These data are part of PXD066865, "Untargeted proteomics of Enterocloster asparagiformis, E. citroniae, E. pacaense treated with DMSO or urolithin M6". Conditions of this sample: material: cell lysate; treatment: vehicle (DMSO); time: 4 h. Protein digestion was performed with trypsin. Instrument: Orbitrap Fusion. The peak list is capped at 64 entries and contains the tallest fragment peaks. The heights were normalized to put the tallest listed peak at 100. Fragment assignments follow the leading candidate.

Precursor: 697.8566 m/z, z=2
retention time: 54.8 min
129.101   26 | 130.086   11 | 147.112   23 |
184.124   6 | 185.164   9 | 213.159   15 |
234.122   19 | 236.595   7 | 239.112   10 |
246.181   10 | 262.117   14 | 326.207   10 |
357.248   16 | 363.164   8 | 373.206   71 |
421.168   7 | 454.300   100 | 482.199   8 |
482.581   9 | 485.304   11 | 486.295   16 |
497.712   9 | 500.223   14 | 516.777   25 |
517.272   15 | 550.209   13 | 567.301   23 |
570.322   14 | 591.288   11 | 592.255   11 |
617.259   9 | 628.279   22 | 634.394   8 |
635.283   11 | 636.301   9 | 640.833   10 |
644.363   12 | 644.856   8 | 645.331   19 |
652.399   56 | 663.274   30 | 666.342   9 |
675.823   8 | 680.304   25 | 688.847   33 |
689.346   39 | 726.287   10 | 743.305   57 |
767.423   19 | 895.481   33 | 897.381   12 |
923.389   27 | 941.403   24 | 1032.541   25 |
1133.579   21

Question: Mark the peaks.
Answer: 147.11 -> y1, 357.25 -> y3, 454.30 -> y4, 652.40 -> y6, 767.42 -> y7, 895.48 -> y8, 1032.54 -> y9, 516.78 -> y9 2+, 1133.58 -> y10, 567.30 -> y10 2+, 640.83 -> y11 2+, 262.12 -> b2, 363.16 -> b3, 500.22 -> b4, 628.28 -> b5, 743.31 -> b6, 941.40 -> b8, 129.10 -> y1-H2O, 130.09 -> y1-NH3, 634.39 -> y6-H2O, 726.29 -> b6-NH3, 923.39 -> b8-H2O, 234.12 -> a2, 688.85 -> precursor-H2O 2+, 689.35 -> precursor-NH3 2+, 239.11 -> TH internal, 482.20 -> THQD internal

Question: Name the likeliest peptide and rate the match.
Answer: NFTHQDPTPPLK, almost certain, 99%

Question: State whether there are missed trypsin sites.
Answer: No, none.

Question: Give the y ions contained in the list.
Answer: y1, y3, y4, y6, y7, y8, y9, y10 and y11.

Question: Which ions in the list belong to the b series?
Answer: b2, b3, b4, b5, b6 and b8.

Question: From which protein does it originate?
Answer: S-methylmethionine-dependent homocysteine/selenocysteine methylase (ABID13_004319, A0ABV2G3M3, Enterocloster citroniae), residues 33 to 44; it is shared, with other genes numbering 1.